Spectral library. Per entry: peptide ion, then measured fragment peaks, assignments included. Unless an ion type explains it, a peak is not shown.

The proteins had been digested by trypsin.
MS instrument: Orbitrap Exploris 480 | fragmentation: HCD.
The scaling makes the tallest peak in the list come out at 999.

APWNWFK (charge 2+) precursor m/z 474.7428
[120.082,99] [imm(F)]
[129.103,89] [y_1-H2O]
[130.087,68] [y_1-NH3]
[141.103,298] [a_2]
[147.114,135] [y_1]
[159.093,108] [imm(W)]
[169.099,105] [b_2]
[256.145,83] [internal-PW-CO]
[284.140,43] [internal-PW]
[294.183,52] [y_2]
[301.132,145] [internal-WN]
[398.186,86] [internal-PWN]
[439.224,999] [y_6^2]
[480.263,114] [y_3]
[487.212,83] [internal-WNW]
[584.264,66] [internal-PWNW]
[594.306,307] [y_4]
[780.386,668] [y_5]
[877.447,124] [y_6]
Estimated confidence: 99%

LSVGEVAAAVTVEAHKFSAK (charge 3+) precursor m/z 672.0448
[129.103,190] [y_1-H2O]
[157.099,116] [internal-VG]
[159.114,180] [internal-SV-CO]
[173.130,338] [a_2]
[183.114,101] [b_2-H2O]
[187.109,100] [internal-SV]
[201.125,596] [b_2]
[214.120,137] [internal-AAA]
[282.184,249] [b_3-H2O]
[286.142,358] [internal-VGE]
[313.190,100] [internal-VAAA]
[452.255,170] [y_4]
[559.305,125] [y_10^2]
[580.351,130] [y_5]
[608.842,116] [y_11^2]
[644.361,163] [y_12^2]
[679.874,324] [y_13^2]
[715.398,573] [y_14^2]
[717.405,161] [y_6]
[764.931,377] [y_15^2]
[788.445,206] [y_7]
[829.454,200] [y_16^2]
[857.963,999] [y_17^2]
[907.504,334] [y_18^2]
[917.490,359] [y_8]
[951.013,294] [y_19^2]
[1016.564,239] [y_9]
[1117.606,807] [y_10]
[1216.682,307] [y_11]
[1287.717,291] [y_12]
[1358.763,176] [y_13]
[1429.796,151] [y_14]
Estimated confidence: 99%

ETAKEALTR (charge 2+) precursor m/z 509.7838
[102.056,29] [a_1]
[175.120,86] [y_1]
[200.140,107] [internal-AK]
[203.104,66] [a_2]
[213.088,101] [b_2-H2O]
[231.098,60] [b_2]
[259.141,27] [y_2-NH3]
[276.168,54] [y_2]
[284.126,55] [b_3-H2O]
[350.707,35] [y_6-NH3^2]
[359.218,132] [y_6^2]
[389.253,77] [y_3]
[394.737,161] [y_7^2]
[412.222,20] [b_4-H2O]
[436.258,25] [y_8-H2O^2]
[445.261,176] [y_8^2]
[460.290,333] [y_4]
[500.778,999] [precursor-H2O^2]
[541.265,67] [b_5-H2O]
[559.271,25] [b_5]
[571.323,47] [y_5-H2O]
[589.334,685] [y_5]
[612.304,22] [b_6-H2O]
[717.429,278] [y_6]
[725.387,16] [b_7-H2O]
[788.466,283] [y_7]
[889.514,17] [y_8]
Estimated confidence: 99%

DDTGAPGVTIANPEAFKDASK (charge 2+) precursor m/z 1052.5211
[155.083,58] [internal-PG]
[231.062,35] [b_2]
[234.147,36] [y_2]
[254.152,79] [internal-PGV]
[305.185,46] [y_3]
[355.201,62] [internal-PGVT]
[371.122,127] [b_4-H2O]
[389.134,118] [b_4]
[420.213,65] [y_4]
[432.175,49] [a_5]
[442.159,71] [b_5-H2O]
[460.171,271] [b_5]
[468.287,45] [internal-PGVTI]
[539.322,67] [internal-PGVTIA]
[548.307,57] [y_5]
[614.247,52] [b_7]
[695.382,46] [y_6]
[696.371,56] [y_13^2]
[713.317,83] [b_8]
[766.412,61] [y_7]
[813.940,77] [y_16-H2O^2]
[822.939,999] [y_16^2]
[858.460,65] [y_17^2]
[937.492,58] [y_19^2]
[992.511,368] [y_9]
[1043.513,47] [precursor-H2O^2]
[1106.551,218] [y_10]
[1177.592,289] [y_11]
[1290.678,131] [y_12]
[1391.728,365] [y_13]
[1547.809,55] [y_15]
[1644.876,414] [y_16]
Estimated confidence: 99%